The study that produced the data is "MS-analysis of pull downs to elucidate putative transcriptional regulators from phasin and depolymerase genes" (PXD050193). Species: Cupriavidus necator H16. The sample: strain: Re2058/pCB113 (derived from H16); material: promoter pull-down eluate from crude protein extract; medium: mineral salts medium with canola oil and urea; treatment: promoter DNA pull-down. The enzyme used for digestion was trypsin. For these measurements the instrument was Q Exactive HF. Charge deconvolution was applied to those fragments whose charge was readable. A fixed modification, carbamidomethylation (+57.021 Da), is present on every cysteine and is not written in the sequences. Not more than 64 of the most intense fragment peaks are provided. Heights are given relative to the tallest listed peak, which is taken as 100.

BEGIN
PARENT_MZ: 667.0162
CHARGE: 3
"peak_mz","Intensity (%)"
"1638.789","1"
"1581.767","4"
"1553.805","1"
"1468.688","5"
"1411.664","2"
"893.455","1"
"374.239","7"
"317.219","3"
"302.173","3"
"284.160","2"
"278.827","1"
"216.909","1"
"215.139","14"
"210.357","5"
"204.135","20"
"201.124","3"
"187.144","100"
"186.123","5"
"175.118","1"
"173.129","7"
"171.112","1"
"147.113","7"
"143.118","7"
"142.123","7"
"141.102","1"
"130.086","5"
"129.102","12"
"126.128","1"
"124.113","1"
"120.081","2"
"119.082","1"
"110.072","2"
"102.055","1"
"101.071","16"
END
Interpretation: TISLDEGPRPETSLEGLGK
Confidence: fairly confident
PTMs: none | Chemical formula: C85H143N23O32 | Error: -0.1 ppm | Precursor neutral mass: 1998.027 Da
Peak annotations: 187.144 a2, 204.135 y2, 215.139 b2, 129.102 y1-18, 374.239 y4, 147.113 y1, 173.129 internal IS-28, 143.118 internal GL-28, 186.123 y2-18, 130.086 y1-17, 201.124 internal IS, 302.173 b3, 317.219 y3, 284.160 b3-18, 102.055 immonium E, 171.112 internal GL